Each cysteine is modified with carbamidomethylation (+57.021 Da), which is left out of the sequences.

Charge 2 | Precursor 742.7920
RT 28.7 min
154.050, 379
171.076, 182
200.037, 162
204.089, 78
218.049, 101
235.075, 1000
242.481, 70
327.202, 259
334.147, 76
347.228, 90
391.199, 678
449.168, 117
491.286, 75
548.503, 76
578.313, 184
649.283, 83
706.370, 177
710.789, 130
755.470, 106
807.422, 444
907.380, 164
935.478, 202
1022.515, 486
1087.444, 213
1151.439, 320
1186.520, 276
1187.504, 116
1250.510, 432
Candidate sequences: {"SM(ox)VDEEEEEPM(ox)K": "99%"}
Modified residues: oxidation on M2 and oxidation on M11; Elemental formula: C58H93N13O28S2; Mass error: +0.0 ppm; Explained intensity: 55%; Cleavages seen: 6 of 11; Protein match: Ig-like domain-containing protein (RvY_08844-1, A0A1D1V7A0); Location: 383-394; Organism: Ramazzottius varieornatus
Labelled peaks: 391.199 -> y3 +PM(ox)K, 649.283 -> y5 +EE, 907.380 -> y7 +EE, 1151.439 -> y9 +DE, 1250.510 -> y10 +V, 235.075 -> b2 +SM(ox), 334.147 -> b3 +V, 449.168 -> b4 +D, 327.202 -> y3-CH4SO, 1087.444 -> y9-CH4SO, 171.076 -> b2-CH4SO, 710.789 -> precursor-CH4SO^2

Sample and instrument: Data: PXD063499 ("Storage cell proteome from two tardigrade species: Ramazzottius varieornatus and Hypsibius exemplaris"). Organisms in this study: Ramazzottius varieornatus and Hypsibius exemplaris. The sample: material: storage cells; treatment: starved 48 h. The proteins underwent trypsin digestion. The mass spectrometer used was Orbitrap Exploris 480, with HCD as the fragmentation method.